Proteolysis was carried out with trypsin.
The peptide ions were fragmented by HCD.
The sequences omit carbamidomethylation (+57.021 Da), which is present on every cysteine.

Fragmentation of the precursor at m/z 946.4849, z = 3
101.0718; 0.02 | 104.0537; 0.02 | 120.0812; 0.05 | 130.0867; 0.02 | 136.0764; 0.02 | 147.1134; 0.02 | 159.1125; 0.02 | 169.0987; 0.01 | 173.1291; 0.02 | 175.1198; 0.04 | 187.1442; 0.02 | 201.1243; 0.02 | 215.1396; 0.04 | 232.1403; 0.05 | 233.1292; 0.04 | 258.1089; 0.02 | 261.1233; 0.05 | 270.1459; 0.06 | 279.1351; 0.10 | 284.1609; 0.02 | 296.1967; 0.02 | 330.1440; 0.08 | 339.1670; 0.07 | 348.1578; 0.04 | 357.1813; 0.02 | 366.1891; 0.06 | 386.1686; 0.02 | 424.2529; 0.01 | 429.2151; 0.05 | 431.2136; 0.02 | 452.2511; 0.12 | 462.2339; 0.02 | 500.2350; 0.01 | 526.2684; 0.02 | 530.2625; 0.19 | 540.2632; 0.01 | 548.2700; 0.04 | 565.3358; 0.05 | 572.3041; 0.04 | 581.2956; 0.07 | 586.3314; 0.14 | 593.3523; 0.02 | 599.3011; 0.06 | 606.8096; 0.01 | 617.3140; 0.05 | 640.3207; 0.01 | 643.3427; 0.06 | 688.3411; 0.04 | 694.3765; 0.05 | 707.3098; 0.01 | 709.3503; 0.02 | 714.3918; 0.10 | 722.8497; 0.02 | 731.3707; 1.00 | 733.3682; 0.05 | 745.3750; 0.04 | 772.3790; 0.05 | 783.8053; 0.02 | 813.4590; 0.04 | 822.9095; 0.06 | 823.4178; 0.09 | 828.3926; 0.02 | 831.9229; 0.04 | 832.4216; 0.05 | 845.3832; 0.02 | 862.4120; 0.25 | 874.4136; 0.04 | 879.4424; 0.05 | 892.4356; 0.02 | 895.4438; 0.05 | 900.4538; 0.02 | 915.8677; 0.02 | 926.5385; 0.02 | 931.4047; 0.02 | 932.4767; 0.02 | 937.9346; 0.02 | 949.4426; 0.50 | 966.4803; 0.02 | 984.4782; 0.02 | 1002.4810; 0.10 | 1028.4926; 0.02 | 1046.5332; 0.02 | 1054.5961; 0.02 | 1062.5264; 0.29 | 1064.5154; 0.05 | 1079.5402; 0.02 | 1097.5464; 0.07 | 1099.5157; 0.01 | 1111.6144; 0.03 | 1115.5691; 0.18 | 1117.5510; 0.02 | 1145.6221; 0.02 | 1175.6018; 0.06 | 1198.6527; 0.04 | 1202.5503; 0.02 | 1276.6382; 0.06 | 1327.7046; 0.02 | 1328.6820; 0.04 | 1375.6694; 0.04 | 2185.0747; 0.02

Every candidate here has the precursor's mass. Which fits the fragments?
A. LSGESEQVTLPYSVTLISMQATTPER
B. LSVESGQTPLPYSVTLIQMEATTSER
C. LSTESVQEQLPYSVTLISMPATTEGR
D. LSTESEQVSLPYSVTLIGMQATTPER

Answer: C

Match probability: 99%
Peak assignments:
- Imm-Q, 101.0718
- Imm-M, 104.0537
- Imm-Y, 136.0764
- int(PA), 169.0987
- a2, 173.1291
- y1, 175.1198
- int(TL-28), 187.1442
- b2, 201.1243
- int(TL), 215.1396
- y2, 232.1403
- int(PY-28), 233.1292
- int(QE), 258.1089
- int(PY), 261.1233
- int(PAT), 270.1459
- b3-18, 284.1609
- int(PYS-18), 330.1440
- int(PYS), 348.1578
- y7-18^2, 357.1813
- y7^2, 366.1891
- int(QEQ), 386.1686
- int(ISMP), 429.2151
- b4, 431.2136
- y4, 462.2339
- b5-18, 500.2350
- int(PYSVT), 548.2700
- b6-18, 599.3011
- b6, 617.3140
- y7, 731.3707
- b7, 745.3750
- y8-17, 845.3832
- y8, 862.4120
- b8, 874.4136
- y9, 949.4426
- b9-18, 984.4782
- b9, 1002.4810
- y10, 1062.5264
- b10-18, 1097.5464
- b10, 1115.5691
- y11, 1175.6018
- y12, 1276.6382
- b12, 1375.6694